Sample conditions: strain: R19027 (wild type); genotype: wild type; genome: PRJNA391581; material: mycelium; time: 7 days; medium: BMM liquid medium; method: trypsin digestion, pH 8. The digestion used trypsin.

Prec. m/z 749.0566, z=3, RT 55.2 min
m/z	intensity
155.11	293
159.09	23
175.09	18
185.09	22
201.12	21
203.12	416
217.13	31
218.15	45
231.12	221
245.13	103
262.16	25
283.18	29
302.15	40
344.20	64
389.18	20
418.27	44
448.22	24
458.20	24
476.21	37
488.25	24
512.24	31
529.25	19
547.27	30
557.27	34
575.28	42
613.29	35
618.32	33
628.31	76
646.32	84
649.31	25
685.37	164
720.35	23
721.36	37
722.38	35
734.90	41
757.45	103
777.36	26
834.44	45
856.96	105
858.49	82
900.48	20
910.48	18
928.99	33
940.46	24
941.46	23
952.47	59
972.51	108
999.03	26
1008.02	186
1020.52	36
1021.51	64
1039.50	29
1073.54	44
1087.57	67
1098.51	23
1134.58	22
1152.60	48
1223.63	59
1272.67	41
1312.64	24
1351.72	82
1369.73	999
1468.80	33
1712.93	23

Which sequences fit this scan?
VMASGSPFVPGKNDTPLESIAK - very strong, 99%

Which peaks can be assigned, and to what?
185.09 int(SP), 201.12 y2-NH3, 203.12 a2, 217.13 int(PF-CO), 218.15 y2, 231.12 b2, 245.13 int(PF), 283.18 int(PGK), 302.15 b3, 344.20 int(PFV), 389.18 b4, 418.27 y4, 512.24 int(PGKND), 613.29 int(PGKNDT), 628.31 b13-NH3++, 685.37 y13++, 734.90 y14++, 757.45 y7, 777.36 b8, 856.96 y16++, 858.49 y8, 900.48 y17++, 928.99 y18++, 972.51 y19++, 999.03 y20-H2O++, 1008.02 y20++, 1073.54 y21++, 1087.57 y10, 1272.67 y12, 1351.72 y13-H2O, 1369.73 y13, 1468.80 y14, 1712.93 y16

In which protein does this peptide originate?
Uncharacterized protein (SMACR_01294, A0A8S8ZWB9), residues 213 to 234.

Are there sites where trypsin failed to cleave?
Yes; the enzyme missed 1, after K12.

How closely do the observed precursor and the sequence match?
+0.9 ppm, based on a calculated m/z of 749.0559.

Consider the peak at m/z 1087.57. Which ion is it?
At m/z 1087.57: y10, corresponding to the last 10 residues (NDTPLESIAK), charge 1+.